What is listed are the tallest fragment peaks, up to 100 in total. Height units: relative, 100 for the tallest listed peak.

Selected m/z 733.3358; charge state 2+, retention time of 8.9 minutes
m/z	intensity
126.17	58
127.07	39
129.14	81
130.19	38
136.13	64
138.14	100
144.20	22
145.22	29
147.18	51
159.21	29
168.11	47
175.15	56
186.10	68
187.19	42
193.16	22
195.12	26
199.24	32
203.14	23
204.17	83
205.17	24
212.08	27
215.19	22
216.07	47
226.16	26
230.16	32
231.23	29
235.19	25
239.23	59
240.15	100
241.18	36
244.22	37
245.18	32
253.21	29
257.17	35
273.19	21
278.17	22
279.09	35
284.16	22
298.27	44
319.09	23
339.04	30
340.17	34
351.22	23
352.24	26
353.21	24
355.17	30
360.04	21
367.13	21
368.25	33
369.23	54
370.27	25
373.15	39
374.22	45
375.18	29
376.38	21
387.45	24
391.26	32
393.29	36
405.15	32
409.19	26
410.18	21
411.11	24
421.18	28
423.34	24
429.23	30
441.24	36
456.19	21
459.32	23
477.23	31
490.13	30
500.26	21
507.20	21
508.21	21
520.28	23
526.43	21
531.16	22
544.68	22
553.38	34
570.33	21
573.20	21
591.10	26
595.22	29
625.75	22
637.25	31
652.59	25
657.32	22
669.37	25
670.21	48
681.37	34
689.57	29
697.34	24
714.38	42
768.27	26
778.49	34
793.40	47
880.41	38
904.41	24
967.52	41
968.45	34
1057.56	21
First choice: QQELSSATTEEDK, 99%
Chemical formula: C58H96N16O28; Error: -0.6 ppm; Backbone bonds with an ion: 8 of 12; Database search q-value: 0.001; Protein match: ATP synthase F(1) complex subunit delta, mitochondrial (552682, A0A7M7LK79); Observed mass: 1464.657 Da; Termini: one end was not made by the enzyme; Residues the ladder does not order: E3-L4, A7-T9, E11-D12
Peak identities: 129.14 (y1-H2O); 147.18 (y1); 239.23 (b2-H2O); 240.15 (b2-NH3); 257.17 (b2); 368.25 (b3-H2O); 369.23 (b3-NH3); 391.26 (y3); 520.28 (y4); 669.37 (y12++); 793.40 (y7); 880.41 (y8); 967.52 (y9); 1057.56 (b10-H2O)

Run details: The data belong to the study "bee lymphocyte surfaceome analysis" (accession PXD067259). Species sampled: Apis mellifera. Recorded for this sample: material: hemocytes; extract: cell-surface tryptic shaving peptides. Digestion protease: trypsin. Peptides were fragmented with HCD and the spectra were recorded on Orbitrap Exploris 240. MS2 resolution: low (0.5 m/z tolerance).